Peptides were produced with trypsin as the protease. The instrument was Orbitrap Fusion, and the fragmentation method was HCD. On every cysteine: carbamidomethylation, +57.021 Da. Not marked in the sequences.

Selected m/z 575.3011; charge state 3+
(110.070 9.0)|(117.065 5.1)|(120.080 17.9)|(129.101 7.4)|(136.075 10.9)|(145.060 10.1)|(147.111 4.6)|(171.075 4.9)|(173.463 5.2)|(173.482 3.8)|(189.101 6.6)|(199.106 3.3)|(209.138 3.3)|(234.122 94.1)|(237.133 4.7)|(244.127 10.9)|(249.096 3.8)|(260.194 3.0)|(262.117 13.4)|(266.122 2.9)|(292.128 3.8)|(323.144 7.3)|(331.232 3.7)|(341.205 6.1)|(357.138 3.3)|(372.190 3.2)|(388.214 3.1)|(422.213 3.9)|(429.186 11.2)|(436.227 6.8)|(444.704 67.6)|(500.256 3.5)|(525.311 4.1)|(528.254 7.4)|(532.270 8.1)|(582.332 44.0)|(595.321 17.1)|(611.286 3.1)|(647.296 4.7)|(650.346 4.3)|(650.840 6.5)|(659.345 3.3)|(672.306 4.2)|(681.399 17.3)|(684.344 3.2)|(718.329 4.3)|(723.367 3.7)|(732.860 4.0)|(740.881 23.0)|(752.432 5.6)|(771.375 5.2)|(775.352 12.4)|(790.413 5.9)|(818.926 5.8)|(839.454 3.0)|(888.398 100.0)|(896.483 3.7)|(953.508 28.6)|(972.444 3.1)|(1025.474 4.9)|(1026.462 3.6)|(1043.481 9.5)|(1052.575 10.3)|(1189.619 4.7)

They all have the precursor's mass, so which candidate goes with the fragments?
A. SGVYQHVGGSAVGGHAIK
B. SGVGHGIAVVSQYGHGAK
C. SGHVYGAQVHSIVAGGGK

Select A (SGVYQHVGGSAVGGHAIK).

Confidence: 0.99
Peak assignments:
m/z 582.33: y6
m/z 953.51: y11
m/z 740.88: y15²⁺
m/z 681.40: y7
m/z 595.32: y13²⁺
m/z 429.19: internal-YQH
m/z 136.08: immonium Y
m/z 244.13: b3
m/z 1052.58: y12
m/z 145.06: b2
m/z 1043.48: b11
m/z 110.07: immonium H
m/z 129.10: y1-H2O
m/z 528.25: internal-VYQH
m/z 323.14: internal-GGHA
m/z 650.84: y14-NH3²⁺
m/z 341.21: y7²⁺
m/z 790.41: y16²⁺
m/z 818.93: y17²⁺
m/z 752.43: y8
m/z 771.38: b7
m/z 117.07: a2
m/z 1025.47: b11-H2O
m/z 147.11: y1
m/z 650.35: y14-H2O²⁺
m/z 672.31: b6
m/z 525.31: y5
m/z 422.21: internal-QHVG
m/z 331.23: y3
m/z 896.48: y10
m/z 1026.46: b11-NH3
m/z 659.35: y14²⁺
m/z 972.44: b10
m/z 260.19: y2
m/z 266.12: internal-GHA